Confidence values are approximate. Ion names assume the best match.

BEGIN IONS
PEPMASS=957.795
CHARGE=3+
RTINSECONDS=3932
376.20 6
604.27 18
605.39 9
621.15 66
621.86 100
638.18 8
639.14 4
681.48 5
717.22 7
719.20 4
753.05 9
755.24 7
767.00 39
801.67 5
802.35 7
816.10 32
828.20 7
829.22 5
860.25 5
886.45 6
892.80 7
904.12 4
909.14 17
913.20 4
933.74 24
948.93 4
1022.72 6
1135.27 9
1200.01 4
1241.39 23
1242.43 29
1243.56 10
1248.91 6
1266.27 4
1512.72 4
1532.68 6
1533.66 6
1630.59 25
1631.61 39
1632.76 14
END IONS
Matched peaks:
y9++: 621.15
b14-H3PO4++: 767.00
b14++: 816.10
b14: 1630.59
y9: 1241.39
y3: 604.27
y3 isotope: 605.39
y12++: 755.24
b13-H3PO4++: 717.22
y1: 376.20
b22++: 1248.91
b14-H3PO4 isotope: 1533.66
b14-H3PO4: 1532.68
b22-H3PO4++: 1200.01
y4: 719.20
b16++: 913.20
Proposed peptides:
* (tmt)-SHVEDGDVAGS(ph)PAVPPAEQDPMK(tmt) (85%)
* (tmt)-S(ph)HVEDGDVAGSPAVPPAEQDPMK(tmt) (5%)
The peaks do not settle the modification site.
Modifications: a TMT 6/10/11-plex tag on the N-terminus, phosphorylation on S11 and a TMT 6/10/11-plex tag on K23; Intensity explained: 44%; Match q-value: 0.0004; Source protein: Ribosome-binding protein 1 (Rrbp1, Q99PL5); Residues: 1462-1484; Taxon: Mus musculus; Neutral mass: 2870.363 Da; Residues whose order the peaks leave open: S1-S11, P12-V14, A17-Q19, P21-M22

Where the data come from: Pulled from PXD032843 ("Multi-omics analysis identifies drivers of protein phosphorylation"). Sampled organism(s): Mus musculus. Conditions of this sample: strain: Collaborative Cross strains (mixed in multiplex); material: liver; treatment: fasted 6 hours; extract: Fe-NTA phosphopeptide enrichment; multiplexed samples: male and female mice of 58 Collaborative Cross strains plus pooled reference. Peptides were produced with trypsin as the protease. The spectra were recorded with CID fragmentation. MS2 resolution: low (0.5 m/z tolerance).